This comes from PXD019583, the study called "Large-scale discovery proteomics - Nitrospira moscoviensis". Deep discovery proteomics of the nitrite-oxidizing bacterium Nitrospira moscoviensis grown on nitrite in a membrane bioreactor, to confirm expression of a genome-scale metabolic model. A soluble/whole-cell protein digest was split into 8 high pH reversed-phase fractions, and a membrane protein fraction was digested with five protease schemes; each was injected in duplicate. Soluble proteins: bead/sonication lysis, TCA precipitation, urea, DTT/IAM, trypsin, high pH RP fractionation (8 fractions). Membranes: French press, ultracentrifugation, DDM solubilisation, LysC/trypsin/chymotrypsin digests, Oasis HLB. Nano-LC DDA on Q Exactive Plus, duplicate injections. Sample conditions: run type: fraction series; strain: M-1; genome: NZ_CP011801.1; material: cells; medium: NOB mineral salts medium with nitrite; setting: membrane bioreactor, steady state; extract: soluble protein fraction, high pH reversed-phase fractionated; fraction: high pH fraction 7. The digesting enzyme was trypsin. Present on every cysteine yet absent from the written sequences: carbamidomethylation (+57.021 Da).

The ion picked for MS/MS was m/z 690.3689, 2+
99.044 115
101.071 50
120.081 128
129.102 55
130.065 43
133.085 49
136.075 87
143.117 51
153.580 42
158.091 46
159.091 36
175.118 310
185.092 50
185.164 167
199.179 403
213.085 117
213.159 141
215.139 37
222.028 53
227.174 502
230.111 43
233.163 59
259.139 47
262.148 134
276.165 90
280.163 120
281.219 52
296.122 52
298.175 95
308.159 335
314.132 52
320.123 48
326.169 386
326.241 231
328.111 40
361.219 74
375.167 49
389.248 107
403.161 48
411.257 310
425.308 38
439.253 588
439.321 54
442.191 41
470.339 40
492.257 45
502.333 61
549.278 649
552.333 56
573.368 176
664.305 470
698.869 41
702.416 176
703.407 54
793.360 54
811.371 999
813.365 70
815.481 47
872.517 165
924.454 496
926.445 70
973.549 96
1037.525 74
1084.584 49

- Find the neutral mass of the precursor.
  M = (m/z − 1.00728) × 2 = 1378.723 Da.

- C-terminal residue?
  Arginine, written R.

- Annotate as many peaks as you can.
  y1 +R 175.118, y2 +S 262.148, y3 +V 361.219, y4 +M 492.257, y5 +G 549.278, y6 +D 664.305, y7 +F 811.371, y8 +L 924.454, b2 +QT 230.111, y1-NH3 158.091, y7-H2O 793.360, b2-NH3 213.085, b3-NH3 326.169, b4-NH3 439.253, b5-NH3 552.333, a1 101.071, int TI 215.139, int FDG 320.123, int GMVS 375.167, int DGMV 403.161, imm. F 120.081

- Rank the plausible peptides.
  * QTILLFDGMVSR (confidence 99%)
Likely co-fragmented peptide: LLVLVDPDTQTGLEALLTR (3+, m/z 689.73): b2 227.174, y2 276.165, b3 326.241, y3 389.248, y4 502.333, y5 573.368, y8 872.517